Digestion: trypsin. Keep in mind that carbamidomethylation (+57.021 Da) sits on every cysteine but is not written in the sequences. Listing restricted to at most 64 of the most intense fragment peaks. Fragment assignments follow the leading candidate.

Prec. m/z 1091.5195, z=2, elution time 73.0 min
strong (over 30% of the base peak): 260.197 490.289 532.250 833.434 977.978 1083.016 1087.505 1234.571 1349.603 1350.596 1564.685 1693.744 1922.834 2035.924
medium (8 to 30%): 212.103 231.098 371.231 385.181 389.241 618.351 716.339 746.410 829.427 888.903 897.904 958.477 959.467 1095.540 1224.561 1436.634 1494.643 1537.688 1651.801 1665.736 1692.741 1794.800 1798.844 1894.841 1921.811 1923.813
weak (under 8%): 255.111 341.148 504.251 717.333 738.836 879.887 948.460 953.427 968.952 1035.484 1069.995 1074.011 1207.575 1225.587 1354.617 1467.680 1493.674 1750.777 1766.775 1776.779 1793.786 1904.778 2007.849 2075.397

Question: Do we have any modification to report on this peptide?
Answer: Reportable modification: yes; acetylation on the N-terminus.

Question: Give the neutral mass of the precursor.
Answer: 2181.024 Da; that is (m/z − 1.00728) times 2.

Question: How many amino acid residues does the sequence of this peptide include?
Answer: Length: 19 residues.

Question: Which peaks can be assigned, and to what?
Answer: y2 +IK = 260.197; y3 +E = 389.241; y4 +T = 490.289; y5 +Q = 618.351; y7 +GA = 746.410; y8 +S = 833.434; y9 +D = 948.460; y10 +F = 1095.540; y11 +E = 1224.561; b3 +[+42.0106]-ADR = 385.181; b4 +F = 532.250; b6 +PS = 716.339; b7 +L = 829.427; b8 +E = 958.477; b9 +E = 1087.505; b10 +F = 1234.571; b11 +D = 1349.603; b12 +S = 1436.634; b13 +G = 1493.674; b14 +A = 1564.685; b15 +Q = 1692.741; b16 +T = 1793.786; b17 +E = 1922.834; b18 +I = 2035.924; y3-H2O = 371.231; y17-NH3(2+) = 968.952; b16-NH3 = 1776.779; b16-NH3(2+) = 888.903; b17-NH3(2+) = 953.427; a17 = 1894.841; p-NH3(2+) = 1083.016; int. TE = 231.098

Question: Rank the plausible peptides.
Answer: [+42.0106]-ADRFPSLEEFDSGAQTEIK
P(correct): 99%

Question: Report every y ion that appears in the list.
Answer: y2, y3, y4, y5, y7, y8, y9, y10 and y11.

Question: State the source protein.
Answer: Clathrin light chain (SMACR_04471, A0A8S8ZYA3), residues 2 to 20.

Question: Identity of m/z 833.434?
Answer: Identity of m/z 833.434: y8 - the last 8 residues (SGAQTEIK), charge 1+.